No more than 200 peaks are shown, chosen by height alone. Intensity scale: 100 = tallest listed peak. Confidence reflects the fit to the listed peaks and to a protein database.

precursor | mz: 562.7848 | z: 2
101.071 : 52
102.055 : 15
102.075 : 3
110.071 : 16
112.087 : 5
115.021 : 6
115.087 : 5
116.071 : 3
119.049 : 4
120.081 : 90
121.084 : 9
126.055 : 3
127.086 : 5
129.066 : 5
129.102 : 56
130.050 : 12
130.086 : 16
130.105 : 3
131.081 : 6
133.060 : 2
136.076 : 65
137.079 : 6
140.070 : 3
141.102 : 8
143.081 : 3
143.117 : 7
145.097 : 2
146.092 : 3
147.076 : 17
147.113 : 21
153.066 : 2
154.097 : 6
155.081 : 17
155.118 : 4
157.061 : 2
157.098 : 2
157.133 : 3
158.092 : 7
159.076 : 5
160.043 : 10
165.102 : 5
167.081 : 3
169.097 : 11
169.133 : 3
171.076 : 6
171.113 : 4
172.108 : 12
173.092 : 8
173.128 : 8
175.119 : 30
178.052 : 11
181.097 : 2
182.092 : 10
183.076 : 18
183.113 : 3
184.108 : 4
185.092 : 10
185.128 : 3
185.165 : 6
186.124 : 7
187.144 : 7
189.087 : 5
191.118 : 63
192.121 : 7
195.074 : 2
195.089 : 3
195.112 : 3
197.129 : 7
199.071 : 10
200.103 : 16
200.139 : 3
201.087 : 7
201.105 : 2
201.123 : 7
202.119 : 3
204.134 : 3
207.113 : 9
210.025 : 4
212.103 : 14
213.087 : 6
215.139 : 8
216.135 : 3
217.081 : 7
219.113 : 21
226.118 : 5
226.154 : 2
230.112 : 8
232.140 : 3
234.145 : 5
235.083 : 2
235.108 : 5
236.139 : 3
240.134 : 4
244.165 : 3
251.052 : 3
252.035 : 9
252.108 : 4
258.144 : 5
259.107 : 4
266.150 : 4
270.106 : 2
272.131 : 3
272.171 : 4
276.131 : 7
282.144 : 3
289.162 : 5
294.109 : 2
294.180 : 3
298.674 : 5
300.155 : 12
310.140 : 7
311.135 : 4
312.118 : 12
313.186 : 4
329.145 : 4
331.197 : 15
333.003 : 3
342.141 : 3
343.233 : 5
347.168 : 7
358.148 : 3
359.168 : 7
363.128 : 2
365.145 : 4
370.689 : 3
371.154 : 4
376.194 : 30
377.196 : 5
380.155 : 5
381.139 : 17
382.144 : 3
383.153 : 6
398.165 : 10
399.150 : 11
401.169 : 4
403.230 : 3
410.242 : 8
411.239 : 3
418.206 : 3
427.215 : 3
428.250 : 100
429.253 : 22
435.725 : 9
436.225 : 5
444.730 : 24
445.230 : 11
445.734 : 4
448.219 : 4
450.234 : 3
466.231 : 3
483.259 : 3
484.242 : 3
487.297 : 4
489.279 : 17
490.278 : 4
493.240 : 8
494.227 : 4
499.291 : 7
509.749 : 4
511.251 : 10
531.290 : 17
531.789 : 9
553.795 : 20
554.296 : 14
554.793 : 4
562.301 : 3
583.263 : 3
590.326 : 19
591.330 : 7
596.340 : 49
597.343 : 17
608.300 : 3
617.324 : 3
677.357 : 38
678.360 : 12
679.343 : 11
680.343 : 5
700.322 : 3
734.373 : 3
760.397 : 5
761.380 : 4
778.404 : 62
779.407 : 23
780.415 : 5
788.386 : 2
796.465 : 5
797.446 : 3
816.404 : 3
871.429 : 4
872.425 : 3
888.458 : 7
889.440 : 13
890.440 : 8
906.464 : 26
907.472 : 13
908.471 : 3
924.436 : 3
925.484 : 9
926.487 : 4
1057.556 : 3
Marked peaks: 175.12: y1; 289.16: y2; 376.19: y3; 489.28: y4; 590.33: y5; 677.36: y6; 778.40: y7; 906.46: y8; 219.11: b2; 347.17: b3; 448.22: b4; 158.09: y1-NH3; 359.17: y3-NH3; 760.40: y7-H2O; 761.38: y7-NH3; 888.46: y8-H2O; 889.44: y8-NH3; 444.73: y8-H2O++; 191.12: a2; 101.07: imm Q; 112.09: imm R-NH3; 120.08: imm F; 102.08: imm Q M+1; 121.08: imm F M+1; 192.12: a2 M+1; 377.20: y3 M+1; 445.23: y8-H2O++ M+1; 445.73: y8-H2O++ M+2; 490.28: y4 M+1; 591.33: y5 M+1; 678.36: y6 M+1; 779.41: y7 M+1; 780.42: y7 M+2; 890.44: y8-NH3 M+1; 907.47: y8 M+1; 908.47: y8 M+2
Peptide call: AFQTSTISNR
P(correct): 90%
Elemental formula: C47H77N15O17 | Monoisotopic mass: 1123.5622 Da | Backbone bonds with an ion: 8 of 9 | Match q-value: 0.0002 | Precursor neutral mass: 1123.555 Da | Order not shown by the fragments: A1-F2
Looks chimeric with: QAESIPAPPSK (2+), giving 147.11: y1; 200.10: b2; 234.15: y2; 329.15: b3; 331.20: y3; 428.25: y4; 499.29: y5; 596.34: y6

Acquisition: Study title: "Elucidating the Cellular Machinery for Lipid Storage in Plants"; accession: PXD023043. Organism(s): Nicotiana benthamiana. Experimental condition: material: leaf GFP affinity capture eluate; extract: GFP-Trap pull-down, in-gel trypsin digest. Digestion protease: trypsin. Mass spectrometer used: Q Exactive.